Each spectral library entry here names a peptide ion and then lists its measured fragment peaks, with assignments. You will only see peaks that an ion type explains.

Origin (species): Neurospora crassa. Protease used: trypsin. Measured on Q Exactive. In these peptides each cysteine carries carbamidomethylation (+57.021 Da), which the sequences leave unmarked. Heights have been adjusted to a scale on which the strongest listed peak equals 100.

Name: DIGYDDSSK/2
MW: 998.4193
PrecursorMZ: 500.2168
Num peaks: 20
129.103 16 y1-H2O
130.086 5 y1-NH3
136.076 11 imm. Y
147.113 8 y1
193.097 8 internal-GY-CO
201.124 100 a2
203.067 1 internal-DS
216.134 4 y2-H2O
221.092 4 internal-GY
229.118 7 b2
234.145 7 y2
268.131 1 b3-H2O
303.166 2 y3-H2O
318.095 1 internal-DDS
321.178 11 y3
436.206 9 y4
551.232 8 y5
714.293 2 y6
753.304 1 y7-H2O
771.317 24 y7
Est. probability: 0.99

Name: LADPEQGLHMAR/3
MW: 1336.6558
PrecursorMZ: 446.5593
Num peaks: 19
101.072 14 imm. Q
102.056 12 imm. E
110.072 49 imm. H
157.134 100 a2
175.119 37 y1
185.129 36 b2
257.631 11 y4++
308.171 11 internal-GLH
342.129 11 internal-DPE
377.200 41 y3
398.199 36 y7-NH3++
462.227 8 y8-H2O++
514.258 58 y4
519.760 33 y9++
627.335 8 y5
684.364 71 y6
795.388 23 y7-NH3
812.420 56 y7
941.456 35 y8
Est. probability: 0.99